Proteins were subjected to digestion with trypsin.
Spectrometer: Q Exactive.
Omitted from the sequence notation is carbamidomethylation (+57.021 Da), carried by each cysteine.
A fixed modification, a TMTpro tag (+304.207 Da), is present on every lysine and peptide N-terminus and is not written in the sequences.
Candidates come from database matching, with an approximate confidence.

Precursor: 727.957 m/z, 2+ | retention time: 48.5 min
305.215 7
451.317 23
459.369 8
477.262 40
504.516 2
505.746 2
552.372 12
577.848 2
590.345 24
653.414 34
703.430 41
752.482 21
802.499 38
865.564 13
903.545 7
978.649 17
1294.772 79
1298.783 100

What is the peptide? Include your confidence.
1) GDIIVTTK | 0.99

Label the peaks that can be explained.
intact tag 305.22, y1 451.32, b2 477.26, y2 552.37, b3 590.35, y3 653.41, b4 703.43, y4 752.48, b5 802.50, y5 865.56, b6 903.55, y6 978.65

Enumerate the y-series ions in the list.
y1, y2, y3, y4, y5 and y6.

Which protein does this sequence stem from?
Exocyst complex component 2 (EXOC2, Q96KP1), residues 72 to 79.

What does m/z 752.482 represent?
m/z: 752.482 | Ion: y4 | Description: the last 4 residues (VTTK), charge 1+